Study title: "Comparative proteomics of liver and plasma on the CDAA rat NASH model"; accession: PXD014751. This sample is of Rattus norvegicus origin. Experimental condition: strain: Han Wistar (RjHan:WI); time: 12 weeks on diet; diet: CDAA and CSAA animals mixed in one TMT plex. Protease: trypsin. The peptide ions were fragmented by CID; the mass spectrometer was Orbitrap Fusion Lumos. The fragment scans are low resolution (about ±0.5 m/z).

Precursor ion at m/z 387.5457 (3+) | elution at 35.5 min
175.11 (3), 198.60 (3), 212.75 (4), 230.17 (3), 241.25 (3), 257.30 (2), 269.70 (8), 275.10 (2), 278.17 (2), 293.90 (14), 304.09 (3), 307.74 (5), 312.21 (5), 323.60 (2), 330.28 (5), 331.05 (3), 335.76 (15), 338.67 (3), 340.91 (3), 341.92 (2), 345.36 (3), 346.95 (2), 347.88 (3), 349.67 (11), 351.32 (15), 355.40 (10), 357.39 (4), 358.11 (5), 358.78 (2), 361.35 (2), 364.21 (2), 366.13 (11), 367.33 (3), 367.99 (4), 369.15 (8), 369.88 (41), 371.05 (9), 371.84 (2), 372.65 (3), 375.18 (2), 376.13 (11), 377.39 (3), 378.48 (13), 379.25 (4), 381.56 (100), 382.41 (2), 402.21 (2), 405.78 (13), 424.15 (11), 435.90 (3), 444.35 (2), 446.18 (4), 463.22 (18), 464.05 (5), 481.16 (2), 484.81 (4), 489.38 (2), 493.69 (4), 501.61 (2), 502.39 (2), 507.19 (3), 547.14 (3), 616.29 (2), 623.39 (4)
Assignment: (+229.16)-GHGGC(+57.02)SK(+229.16)
Confidence: 85%
Other contenders: none close
Modified residues: a TMT 6/10/11-plex tag on the N-terminus, carbamidomethylation on C5 and a TMT 6/10/11-plex tag on K7; Chemical formula: C42[13C]8H83N13[15N]2O14S; Theoretical neutral mass: 1159.6174 Da; Mass error: -1.8 ppm; Backbone bonds with an ion: 4 of 6; Protein match: Stabilin 1 (Stab1, D3ZWH1); Position in protein: 2198-2204; Observed mass: 1159.615 Da; Order not fixed by the main ion series: G1-H2, G4-C5
Fragment ions:
m/z 381.56: parent-H2O+++
m/z 463.22: y2+
m/z 424.15: b2+
m/z 349.67: b5++
m/z 376.13: y1+
m/z 464.05: y2+ isotope
m/z 481.16: b3+